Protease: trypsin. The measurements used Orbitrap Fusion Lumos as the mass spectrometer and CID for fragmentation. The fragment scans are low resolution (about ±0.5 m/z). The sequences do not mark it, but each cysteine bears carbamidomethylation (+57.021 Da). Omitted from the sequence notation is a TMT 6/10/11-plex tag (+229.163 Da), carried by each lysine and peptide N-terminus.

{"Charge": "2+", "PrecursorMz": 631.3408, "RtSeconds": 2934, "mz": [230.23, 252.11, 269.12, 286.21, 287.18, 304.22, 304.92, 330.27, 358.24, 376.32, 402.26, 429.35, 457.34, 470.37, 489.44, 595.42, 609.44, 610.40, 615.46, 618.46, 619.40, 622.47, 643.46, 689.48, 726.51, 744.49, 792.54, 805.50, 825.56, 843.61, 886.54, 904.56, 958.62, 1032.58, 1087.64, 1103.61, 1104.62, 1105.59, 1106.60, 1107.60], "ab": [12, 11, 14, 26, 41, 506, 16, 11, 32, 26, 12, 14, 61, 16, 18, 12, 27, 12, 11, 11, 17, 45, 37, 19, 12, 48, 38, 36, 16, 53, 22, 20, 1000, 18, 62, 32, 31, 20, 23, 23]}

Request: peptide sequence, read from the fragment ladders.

Charge 2+ and m/z 631.3408 put the neutral mass of the precursor at 1260.667 Da.

Start at 19.018 (water plus a proton) and follow the y series from the C-terminus:
y2 304.22: +285.20 = a gap that may be E + R, or V + W (this step gives no order)
y? 805.50: +501.28 = a stretch of undetermined residues
y? 904.56: +99.06 = V
Difference between MH+ and the last y ion: 357.11 = a gap that may be Q, or A + G, after taking off the terminal +229.16 (this step gives no order)

b series | from N-terminus | start H+ (1.007):
b? 358.24: +357.23 = a gap that may be Q, or A + G, after taking off the terminal +229.16 (this step gives no order)
b? 457.34: +99.10 = V
b? 643.46: +186.12 = W
b? 744.49: +101.03 = T
b? 843.61: +99.12 = V
b? 958.62: +115.01 = D
b? 1087.64: +129.02 = E
From the final b ion to the whole peptide (MH+ minus water): 156.02 = R

From these steps alone: <357.23>VWTVDER.

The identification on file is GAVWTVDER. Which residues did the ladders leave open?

357.23 Da is [TMT6plex]-GA, whose residues add up to 357.222.
Whole peptide: calculated 1260.667 Da, measured 1260.667.

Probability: 0.99
Peak annotations:
- 286.21: y2-H2O
- 304.22: y2
- 358.24: b2
- 457.34: b3
- 622.47: prec-H2O 2+
- 643.46: b4
- 726.51: b5-H2O
- 744.49: b5
- 805.50: y6
- 825.56: b6-H2O
- 843.61: b6
- 886.54: y7-H2O
- 904.56: y7
- 958.62: b7
- 1087.64: b8